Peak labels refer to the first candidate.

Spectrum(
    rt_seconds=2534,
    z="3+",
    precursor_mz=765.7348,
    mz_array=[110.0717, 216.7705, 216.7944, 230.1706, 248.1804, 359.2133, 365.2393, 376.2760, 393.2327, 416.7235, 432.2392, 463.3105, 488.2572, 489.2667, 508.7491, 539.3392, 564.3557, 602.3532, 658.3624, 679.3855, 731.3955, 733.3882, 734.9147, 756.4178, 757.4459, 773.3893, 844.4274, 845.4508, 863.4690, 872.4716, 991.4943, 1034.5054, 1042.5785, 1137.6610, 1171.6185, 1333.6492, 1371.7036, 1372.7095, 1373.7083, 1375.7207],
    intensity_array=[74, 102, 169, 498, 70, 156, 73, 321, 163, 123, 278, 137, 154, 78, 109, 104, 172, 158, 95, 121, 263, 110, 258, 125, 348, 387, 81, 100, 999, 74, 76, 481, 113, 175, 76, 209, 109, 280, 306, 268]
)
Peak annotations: 376.2760: y1; 463.3105: y2; 564.3557: y3; 679.3855: y4; 863.4690: y6; 489.2667: b3; 602.3532: b4; 731.3955: b5; 1034.5054: b8; 1333.6492: b11; 845.4508: y6-H2O; 230.1706: cleaved tag
Candidates, best first:
* [TMT6plex]-AMGIETSDIADVPSDTSK[TMT6plex] [99%]
PTMs: a TMT 6/10/11-plex tag on the N-terminus and a TMT 6/10/11-plex tag on K18
Precursor mass error: +4.7 ppm
Matched intensity: 44%

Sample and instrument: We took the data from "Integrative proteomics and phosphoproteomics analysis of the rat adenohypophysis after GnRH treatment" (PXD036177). The biological material was derived from Rattus norvegicus. Experimental condition: material: adenohypophysis; multiplexed conditions: negative control and GnRH (gonadorelin) treated. Proteins were proteolysed with trypsin. Fragment spectra were generated by HCD and measured on Q Exactive HF.